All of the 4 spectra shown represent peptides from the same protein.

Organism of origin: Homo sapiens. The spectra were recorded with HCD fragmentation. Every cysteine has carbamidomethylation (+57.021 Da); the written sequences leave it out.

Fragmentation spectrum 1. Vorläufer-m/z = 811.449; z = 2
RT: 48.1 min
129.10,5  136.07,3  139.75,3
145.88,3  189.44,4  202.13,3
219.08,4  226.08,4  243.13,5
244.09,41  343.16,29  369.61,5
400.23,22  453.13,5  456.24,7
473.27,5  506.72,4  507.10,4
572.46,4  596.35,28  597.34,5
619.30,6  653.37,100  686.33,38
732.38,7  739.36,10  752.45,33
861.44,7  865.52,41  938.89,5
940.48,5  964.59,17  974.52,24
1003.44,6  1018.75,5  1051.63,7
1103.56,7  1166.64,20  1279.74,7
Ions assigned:
mz,ion
653.37,y7
244.09,b2
865.52,y9
752.45,y8
343.16,b3
596.35,y6
400.23,y4
1166.64,y12
964.59,y10
739.36,b7-H2O
1051.63,y11
1279.74,y13
456.24,b4
226.08,b2-H2O
Proposed peptide: DQVLDSVLVGPVPAGR (very strong, 99%)

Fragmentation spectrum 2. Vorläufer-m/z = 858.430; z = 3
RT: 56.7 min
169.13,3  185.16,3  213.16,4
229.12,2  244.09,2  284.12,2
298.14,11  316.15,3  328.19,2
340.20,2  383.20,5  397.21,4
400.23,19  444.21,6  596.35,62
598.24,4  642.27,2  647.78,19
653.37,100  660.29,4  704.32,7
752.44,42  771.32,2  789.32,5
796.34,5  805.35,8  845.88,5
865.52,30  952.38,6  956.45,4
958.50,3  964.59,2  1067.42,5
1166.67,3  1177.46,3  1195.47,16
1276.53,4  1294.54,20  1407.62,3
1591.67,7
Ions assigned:
mz,ion
653.37,y7
596.35,y6
752.44,y8
865.52,y9
1294.54,b12
400.23,y4
1195.47,b11
298.14,internal LDS-H2O
1591.67,b15-H2O
952.38,b9
444.21,b5
383.20,y4-NH3
789.32,b8
1067.42,b10
213.16,internal VL
1276.53,b12-H2O
660.29,b7
185.16,internal VL-CO
1177.46,b11-H2O
316.15,internal LDS
1407.62,b13
244.09,internal DQ
229.12,internal LD
964.59,y10
642.27,b7-H2O
328.19,internal VLD
771.32,b8-H2O
Proposed peptide: VGSAESEEYDQVLDSVLVGPVPAGR (very strong, 99%)

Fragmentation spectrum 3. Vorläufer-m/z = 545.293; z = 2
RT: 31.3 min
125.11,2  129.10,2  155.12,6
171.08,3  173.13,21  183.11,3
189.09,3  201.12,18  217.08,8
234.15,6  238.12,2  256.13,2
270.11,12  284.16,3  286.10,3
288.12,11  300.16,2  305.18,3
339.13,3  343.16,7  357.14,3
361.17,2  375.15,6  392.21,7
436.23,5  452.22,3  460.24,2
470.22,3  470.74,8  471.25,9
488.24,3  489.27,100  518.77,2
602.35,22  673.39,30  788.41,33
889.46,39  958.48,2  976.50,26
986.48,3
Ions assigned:
mz,ion
489.27,y5
889.46,y9
788.41,y8
673.39,y7
976.50,y10
602.35,y6
173.13,a2
201.12,b2
270.11,internal TDA-H2O
288.12,internal TDA
471.25,y5-H2O
217.08,internal TD
343.16,internal PSAS
392.21,y4
234.15,y2
375.15,internal STDA
436.23,y9-H2O^2
189.09,internal ST
183.11,b2-H2O
305.18,y3
171.08,internal ST-H2O
284.16,b3-H2O
488.24,b5
470.22,b5-H2O
958.48,y10-H2O
238.12,internal PSA-H2O
129.10,y1-H2O
460.24,a5
256.13,internal PSA
300.16,internal DAL
Proposed peptide: LSTDALPSASK (very strong, 99%)

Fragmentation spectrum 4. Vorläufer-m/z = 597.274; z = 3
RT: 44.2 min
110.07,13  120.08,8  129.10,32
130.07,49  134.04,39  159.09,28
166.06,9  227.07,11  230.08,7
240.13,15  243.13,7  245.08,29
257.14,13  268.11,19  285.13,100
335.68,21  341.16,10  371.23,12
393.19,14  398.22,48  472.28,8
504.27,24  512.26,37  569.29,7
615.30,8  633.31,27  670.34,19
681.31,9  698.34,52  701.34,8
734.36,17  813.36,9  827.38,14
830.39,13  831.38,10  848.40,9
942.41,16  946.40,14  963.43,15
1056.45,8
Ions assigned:
mz,ion
285.13,b2
698.34,b5
398.22,b3
134.04,y1
512.26,b4
245.08,y2-H2O
159.09,Imm-W
633.31,y5
504.27,y4
670.34,a5
734.36,y6
942.41,b7
963.43,y8
946.40,y8-NH3
827.38,b6
110.07,Imm-H
257.14,a2
830.39,y7-H2O
371.23,internal EKL
831.38,y7-NH3
341.16,b5-NH3^2
848.40,y7
813.36,y13-NH3^2
681.31,b5-NH3
615.30,y5-H2O
120.08,Imm-F
472.28,internal TEKL
1056.45,b8
230.08,internal DN
243.13,internal LE
Proposed peptide: FHINWEDNTEKLED (very strong, 99%)

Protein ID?
Histone chaperone ASF1A (ASF1A, Q9Y294).

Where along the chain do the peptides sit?
VGSAESEEYDQVLDSVLVGPVPAGR (45-69), DQVLDSVLVGPVPAGR (54-69), FHINWEDNTEKLED (149-162), LSTDALPSASK (174-184).

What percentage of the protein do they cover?
The coverage comes to 50 of 204 residues, or 25%.